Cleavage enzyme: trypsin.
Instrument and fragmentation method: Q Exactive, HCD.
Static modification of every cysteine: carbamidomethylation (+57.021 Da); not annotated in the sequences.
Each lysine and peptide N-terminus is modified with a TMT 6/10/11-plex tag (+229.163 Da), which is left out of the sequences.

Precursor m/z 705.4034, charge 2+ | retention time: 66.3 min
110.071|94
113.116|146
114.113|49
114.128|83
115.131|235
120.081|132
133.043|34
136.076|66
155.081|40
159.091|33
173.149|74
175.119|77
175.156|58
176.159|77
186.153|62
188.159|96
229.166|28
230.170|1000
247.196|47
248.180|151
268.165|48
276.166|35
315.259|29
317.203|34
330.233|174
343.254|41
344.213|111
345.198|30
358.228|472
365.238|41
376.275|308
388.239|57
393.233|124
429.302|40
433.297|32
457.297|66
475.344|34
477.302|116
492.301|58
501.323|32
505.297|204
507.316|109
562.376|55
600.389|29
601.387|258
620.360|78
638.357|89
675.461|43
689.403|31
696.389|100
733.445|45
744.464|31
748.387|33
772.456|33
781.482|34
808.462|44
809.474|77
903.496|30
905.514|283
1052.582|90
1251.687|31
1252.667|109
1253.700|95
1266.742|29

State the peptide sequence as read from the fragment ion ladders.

Precursor m/z 705.4034, charge 2+, neutral mass 1408.792 Da.

The y ions, taken from the C-terminus, build up from water plus a proton (19.018):
y1 376.275: +357.257 = K(+229.16)
y2 507.316: +131.041 = M
y3 638.357: +131.041 = M
y5 808.462: +170.105 = a gap, perhaps A + V, or G + L/I
y6 905.514: +97.052 = P
y7 1052.582: +147.068 = F
Final y -> MH+: 357.22 = Q with the terminal +229.16

b ions in order from the N-terminus, measured from a proton (1.007):
b1 358.228: +357.221 = Q with the terminal +229.16
b2 505.297: +147.069 = F
b? 772.456: +267.159 = a gap of unknown composition
b? 903.496: +131.040 = M
Last b -> MH+ - H2O (whole peptide): 488.29 = a gap, perhaps K(+229.16) + M

Reading, N- to C-terminus: QFP<gap 170.105>MMK (unresolved stretches are given as masses).

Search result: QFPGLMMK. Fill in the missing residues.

170.105: GL, 170.106 by calculation
The whole peptide comes to 1408.798 Da, against 1408.792 measured.

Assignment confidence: secure, 99%
Assignments:
376.275,y1+ +K
507.316,y2+ +M
638.357,y3+ +M
808.462,y5+ +GL
905.514,y6+ +P
1052.582,y7+ +F
358.228,b1+ +Q
505.297,b2+ +F
772.456,b5+ +PGL
903.496,b6+ +M
330.233,a1+
477.302,a2+
744.464,a5+
268.165,int. PGL
120.081,immonium F
230.170,whole tag
Looks chimeric with: NLYIISVK, charge 2, m/z 704.45; its peaks: b2+ 457.297, y2+ 475.344, y3+ 562.376, b3+ 620.360, y4+ 675.461, b4+ 733.445